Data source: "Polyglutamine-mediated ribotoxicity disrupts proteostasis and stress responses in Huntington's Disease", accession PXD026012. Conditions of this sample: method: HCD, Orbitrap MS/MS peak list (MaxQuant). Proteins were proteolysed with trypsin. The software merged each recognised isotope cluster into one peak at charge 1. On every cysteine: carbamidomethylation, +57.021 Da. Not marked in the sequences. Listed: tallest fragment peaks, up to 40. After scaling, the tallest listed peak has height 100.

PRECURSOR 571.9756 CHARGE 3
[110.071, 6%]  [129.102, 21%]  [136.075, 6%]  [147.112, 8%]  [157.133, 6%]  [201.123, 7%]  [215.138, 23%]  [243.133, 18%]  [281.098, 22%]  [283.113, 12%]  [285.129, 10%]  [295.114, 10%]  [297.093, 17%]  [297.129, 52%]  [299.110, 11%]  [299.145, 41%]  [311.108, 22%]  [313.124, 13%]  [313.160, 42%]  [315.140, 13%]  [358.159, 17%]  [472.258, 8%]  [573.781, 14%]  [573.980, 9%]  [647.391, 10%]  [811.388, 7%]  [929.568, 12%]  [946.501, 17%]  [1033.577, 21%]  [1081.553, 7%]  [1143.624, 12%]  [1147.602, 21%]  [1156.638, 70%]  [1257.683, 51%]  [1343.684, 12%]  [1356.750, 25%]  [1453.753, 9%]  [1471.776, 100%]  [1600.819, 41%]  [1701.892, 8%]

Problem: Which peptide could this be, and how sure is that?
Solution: IEDVTPIPSDSTRRK
Certainty: 0.99

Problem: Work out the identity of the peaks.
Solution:
* 147.112 = y1
* 647.391 = y5
* 946.501 = y8
* 1156.638 = y10
* 1257.683 = y11
* 1356.750 = y12
* 1471.776 = y13
* 1600.819 = y14
* 243.133 = b2
* 358.159 = b3
* 129.102 = y1-H2O
* 215.138 = a2
* 201.123 = VT internal

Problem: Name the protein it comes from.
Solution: Small ribosomal subunit protein uS11 (RPS14, P62263, Homo sapiens), residues 129 to 143 (other genes whose proteins hold it: 1).